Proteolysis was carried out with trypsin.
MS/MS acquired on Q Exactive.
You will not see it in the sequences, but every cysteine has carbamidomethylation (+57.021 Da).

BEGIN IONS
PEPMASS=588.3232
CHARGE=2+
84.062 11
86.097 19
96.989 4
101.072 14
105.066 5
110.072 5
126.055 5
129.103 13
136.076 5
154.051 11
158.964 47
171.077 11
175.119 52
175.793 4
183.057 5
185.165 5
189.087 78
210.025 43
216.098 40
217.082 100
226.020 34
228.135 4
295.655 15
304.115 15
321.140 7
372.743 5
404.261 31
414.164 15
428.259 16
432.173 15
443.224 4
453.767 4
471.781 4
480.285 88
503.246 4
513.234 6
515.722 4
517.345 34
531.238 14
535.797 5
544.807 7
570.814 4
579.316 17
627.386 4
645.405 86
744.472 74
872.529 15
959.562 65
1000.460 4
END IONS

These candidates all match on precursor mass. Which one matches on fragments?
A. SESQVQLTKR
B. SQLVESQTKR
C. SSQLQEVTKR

A fits best. Matching the b and y ions to the spectrum gives 14 for A, 4 for B and 3 for C.

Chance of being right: 0.99
Labelled peaks:
Imm-L/I 86.097
Imm-Q 101.072
y1 175.119
a2 189.087
int SQ 216.098
b2 217.082
int QV 228.135
b3 304.115
y6++ 372.743
y3 404.261
b4-H2O 414.164
y7-NH3++ 428.259
b4 432.173
int SQVQ 443.224
y8++ 480.285
a5 503.246
b5-H2O 513.234
y4 517.345
b5 531.238
y9-H2O++ 535.797
y9++ 544.807
precursor-H2O++ 579.316
y5 645.405
y6 744.472
y7 872.529
y8 959.562